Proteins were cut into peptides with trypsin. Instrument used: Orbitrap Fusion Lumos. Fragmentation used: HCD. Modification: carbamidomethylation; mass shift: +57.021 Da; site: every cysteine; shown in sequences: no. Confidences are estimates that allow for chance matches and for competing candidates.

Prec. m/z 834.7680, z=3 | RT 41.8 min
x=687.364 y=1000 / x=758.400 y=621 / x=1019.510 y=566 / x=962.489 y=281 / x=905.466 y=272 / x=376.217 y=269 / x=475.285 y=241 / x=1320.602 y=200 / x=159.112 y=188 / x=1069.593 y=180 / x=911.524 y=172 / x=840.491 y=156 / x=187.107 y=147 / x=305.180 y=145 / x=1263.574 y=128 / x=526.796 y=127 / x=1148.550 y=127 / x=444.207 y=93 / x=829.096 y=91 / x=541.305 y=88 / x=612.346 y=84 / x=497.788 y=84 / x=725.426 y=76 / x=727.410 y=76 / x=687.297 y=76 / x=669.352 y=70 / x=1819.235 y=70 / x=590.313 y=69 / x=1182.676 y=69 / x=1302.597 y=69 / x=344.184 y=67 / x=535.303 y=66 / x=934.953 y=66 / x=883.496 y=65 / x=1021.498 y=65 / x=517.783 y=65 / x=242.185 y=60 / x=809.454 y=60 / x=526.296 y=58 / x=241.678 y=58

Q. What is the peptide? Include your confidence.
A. {"SVLKNQGLATGLGDEGGFAPDVAGTK": "99%"}

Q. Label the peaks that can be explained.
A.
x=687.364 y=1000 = y7 / x=758.400 y=621 = y8 / x=1019.510 y=566 = y11 / x=962.489 y=281 = y10 / x=905.466 y=272 = y9 / x=376.217 y=269 = y4 / x=475.285 y=241 = y5 / x=1320.602 y=200 = y14 / x=159.112 y=188 = a2 / x=1069.593 y=180 = b11 / x=911.524 y=172 = b9 / x=840.491 y=156 = b8 / x=187.107 y=147 = b2 / x=305.180 y=145 = y3 / x=1263.574 y=128 = y13 / x=526.796 y=127 = unassigned / x=1148.550 y=127 = y12 / x=444.207 y=93 = unassigned / x=829.096 y=91 = unassigned / x=541.305 y=88 = unassigned / x=612.346 y=84 = unassigned / x=497.788 y=84 = b10-H2O++ / x=725.426 y=76 = unassigned / x=727.410 y=76 = b7 / x=687.297 y=76 = unassigned / x=669.352 y=70 = y7-H2O / x=1819.235 y=70 = unassigned / x=590.313 y=69 = y6 / x=1182.676 y=69 = b12 / x=1302.597 y=69 = y14-H2O / x=344.184 y=67 = y7++ / x=535.303 y=66 = b11++ / x=934.953 y=66 = unassigned / x=883.496 y=65 = unassigned / x=1021.498 y=65 = unassigned / x=517.783 y=65 = unassigned / x=242.185 y=60 = internal-LK / x=809.454 y=60 = unassigned / x=526.296 y=58 = b11-H2O++ / x=241.678 y=58 = unassigned

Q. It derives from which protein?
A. Enolase (eno, A0R3B8), residues 190 to 215.

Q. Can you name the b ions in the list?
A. b2, b7, b8, b9, b11 and b12.